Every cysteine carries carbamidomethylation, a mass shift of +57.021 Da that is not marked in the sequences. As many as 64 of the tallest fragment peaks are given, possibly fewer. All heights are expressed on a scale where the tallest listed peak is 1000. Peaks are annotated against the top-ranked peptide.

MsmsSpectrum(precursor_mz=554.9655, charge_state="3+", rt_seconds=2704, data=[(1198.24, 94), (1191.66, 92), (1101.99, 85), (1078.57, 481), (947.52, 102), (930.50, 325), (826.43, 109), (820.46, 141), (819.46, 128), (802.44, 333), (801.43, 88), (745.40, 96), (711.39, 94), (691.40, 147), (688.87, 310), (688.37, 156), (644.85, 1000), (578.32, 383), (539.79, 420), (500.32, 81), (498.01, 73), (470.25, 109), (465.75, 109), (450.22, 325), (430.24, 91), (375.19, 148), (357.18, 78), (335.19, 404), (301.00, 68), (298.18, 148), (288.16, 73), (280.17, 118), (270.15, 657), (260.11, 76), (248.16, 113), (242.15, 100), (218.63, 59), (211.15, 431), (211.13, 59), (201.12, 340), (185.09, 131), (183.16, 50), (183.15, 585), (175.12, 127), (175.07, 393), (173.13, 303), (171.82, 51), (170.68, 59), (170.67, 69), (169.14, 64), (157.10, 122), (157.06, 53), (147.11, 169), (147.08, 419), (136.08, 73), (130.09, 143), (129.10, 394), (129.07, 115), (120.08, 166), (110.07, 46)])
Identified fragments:
129.10  y1-H2O
130.09  y1-NH3
147.08  a2
147.11  y1
157.06  b2-H2O
157.10  int SP-CO
173.13  int SL-CO
175.07  b2
183.15  int PL-CO
185.09  int SP
201.12  int SL
211.15  int PL
242.15  int QI
248.16  y2
260.11  int MQ
270.15  b3-H2O
280.17  int LSP-H2O
288.16  b3
298.18  int LSP
335.19  y3
357.18  b4-H2O
375.19  b4
450.22  y4
465.75  y8-NH3(2+)
470.25  int PLMQ
539.79  y9(2+)
578.32  y5
644.85  y11(2+)
688.37  y12(2+)
691.40  y6
711.39  int PLMQQI
802.44  y7-NH3
819.46  y7
930.50  y8-NH3
947.52  y8
1078.57  y9
1191.66  y10
Proposed sequence: SSLSPLMQQIKDSTK
Estimated confidence: high
Runners-up: none in contention
Theoretical neutral mass: 1661.8658 Da
Matched intensity: 82%
Bond coverage: 13 of 14
Protein match: Dynein regulatory complex protein 10 (IQCD, Q96DY2)
Organism: Homo sapiens
Precursor neutral mass: 1661.875 Da

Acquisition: The sample was prepared from Homo sapiens. Peptides were produced with trypsin as the protease. Peptides were fragmented with HCD.